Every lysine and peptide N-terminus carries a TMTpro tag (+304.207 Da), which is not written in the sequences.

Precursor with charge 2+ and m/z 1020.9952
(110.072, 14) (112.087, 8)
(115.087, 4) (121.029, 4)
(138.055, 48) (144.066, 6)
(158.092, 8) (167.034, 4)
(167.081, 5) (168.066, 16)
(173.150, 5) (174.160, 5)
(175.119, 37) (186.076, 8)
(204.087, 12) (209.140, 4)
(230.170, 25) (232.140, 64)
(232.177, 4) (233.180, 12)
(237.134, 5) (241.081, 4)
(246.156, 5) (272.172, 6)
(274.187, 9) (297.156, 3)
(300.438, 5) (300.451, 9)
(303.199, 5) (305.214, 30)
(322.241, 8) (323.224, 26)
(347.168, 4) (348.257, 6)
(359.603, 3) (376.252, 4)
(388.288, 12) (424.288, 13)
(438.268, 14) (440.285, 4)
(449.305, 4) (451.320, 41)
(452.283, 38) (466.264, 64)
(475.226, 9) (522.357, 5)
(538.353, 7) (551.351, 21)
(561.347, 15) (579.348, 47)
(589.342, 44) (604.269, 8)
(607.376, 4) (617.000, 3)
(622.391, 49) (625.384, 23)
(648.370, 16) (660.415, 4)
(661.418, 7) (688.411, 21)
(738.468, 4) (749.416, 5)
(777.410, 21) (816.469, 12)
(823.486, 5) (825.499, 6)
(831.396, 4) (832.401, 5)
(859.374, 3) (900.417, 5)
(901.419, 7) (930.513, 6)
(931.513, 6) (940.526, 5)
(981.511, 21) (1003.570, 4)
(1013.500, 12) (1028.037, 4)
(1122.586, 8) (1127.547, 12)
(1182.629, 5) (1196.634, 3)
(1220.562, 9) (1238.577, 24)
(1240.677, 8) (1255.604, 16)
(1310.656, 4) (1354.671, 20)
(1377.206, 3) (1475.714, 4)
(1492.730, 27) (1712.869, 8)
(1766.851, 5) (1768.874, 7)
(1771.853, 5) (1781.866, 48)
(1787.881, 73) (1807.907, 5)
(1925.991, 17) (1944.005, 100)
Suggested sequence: FHVQNLS(+79.97)QVEQDGR
Estimated confidence: 0.99
Lower-ranked matches: nothing close
Error: +0.4 ppm | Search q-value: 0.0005 | Species: Homo sapiens | Measured neutral mass: 2039.976 Da | Stretches of unproven order: L6-S7, Q8-V9
Matched peaks: 110.072 [H immonium] | 112.087 [R-NH3 immonium] | 158.092 [y_1-NH3] | 175.119 [y_1] | 232.140 [y_2] | 305.214 [cleaved tag] | 347.168 [y_3] | 424.288 [a_1] | 452.283 [b_1] | 475.226 [y_4] | 561.347 [a_2] | 589.342 [b_2] | 604.269 [y_5] | 660.415 [a_3] | 688.411 [b_3] | 816.469 [b_4] | 831.396 [y_7] | 900.417 [y_8-H3PO4] | 930.513 [b_5] | 931.513 [b_5 13C] | 1013.500 [y_9-H3PO4] | 1127.547 [y_10-H3PO4] | 1240.677 [b_8-H3PO4] | 1255.604 [y_11-H3PO4] | 1354.671 [y_12-H3PO4]

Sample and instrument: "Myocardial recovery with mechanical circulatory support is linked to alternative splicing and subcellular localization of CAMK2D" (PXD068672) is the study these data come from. The sample was prepared from Homo sapiens. The sample: material: left ventricular myocardium. Protease used: trypsin. Data were collected on Q Exactive HF-X. The software merged each recognised isotope cluster into one peak at charge 1.